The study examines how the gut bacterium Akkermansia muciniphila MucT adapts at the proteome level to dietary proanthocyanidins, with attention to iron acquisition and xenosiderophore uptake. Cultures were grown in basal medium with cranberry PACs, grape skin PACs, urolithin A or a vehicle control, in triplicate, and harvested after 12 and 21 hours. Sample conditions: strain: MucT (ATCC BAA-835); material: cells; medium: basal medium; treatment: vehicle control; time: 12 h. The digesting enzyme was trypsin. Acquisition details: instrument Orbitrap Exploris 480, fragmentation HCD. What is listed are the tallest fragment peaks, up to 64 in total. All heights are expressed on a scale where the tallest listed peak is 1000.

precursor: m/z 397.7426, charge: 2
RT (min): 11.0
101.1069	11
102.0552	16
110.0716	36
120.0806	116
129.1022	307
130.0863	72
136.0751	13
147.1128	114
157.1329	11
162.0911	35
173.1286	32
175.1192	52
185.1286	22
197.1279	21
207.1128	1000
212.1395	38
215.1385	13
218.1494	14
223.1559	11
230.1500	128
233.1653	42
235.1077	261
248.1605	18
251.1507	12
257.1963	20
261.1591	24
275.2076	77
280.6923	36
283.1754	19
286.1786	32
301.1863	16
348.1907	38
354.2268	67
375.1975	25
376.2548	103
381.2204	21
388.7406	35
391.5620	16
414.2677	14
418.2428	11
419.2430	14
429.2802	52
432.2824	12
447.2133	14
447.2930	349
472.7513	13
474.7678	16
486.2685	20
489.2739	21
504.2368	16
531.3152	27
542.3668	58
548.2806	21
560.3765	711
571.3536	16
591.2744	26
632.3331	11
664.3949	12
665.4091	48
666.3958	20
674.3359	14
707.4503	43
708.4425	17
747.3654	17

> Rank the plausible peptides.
{"SFLATKK": 0.99}

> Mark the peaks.
ion	m/z
y1	147.1128
y2	275.2076
y3	376.2548
y4	447.2930
y5	560.3765
y5^2	280.6923
y6	707.4503
y6^2	354.2268
b2	235.1077
b3	348.1907
y1-18	129.1022
y1-17	130.0863
y2-18	257.1963
y4-18	429.2802
y5-18	542.3668
a2	207.1128
p-18^2	388.7406
internal-LA-28	157.1329
internal-LA	185.1286
internal-TK-18	212.1395
internal-TK	230.1500
internal-FL-28	233.1653
internal-FL	261.1591
internal-ATK-18	283.1754
internal-LAT	286.1786
internal-ATK	301.1863
internal-LATK	414.2677
imm K	101.1069
imm F	120.0806

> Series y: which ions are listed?
y1, y2, y3, y4, y5 and y6.

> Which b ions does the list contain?
b2 and b3.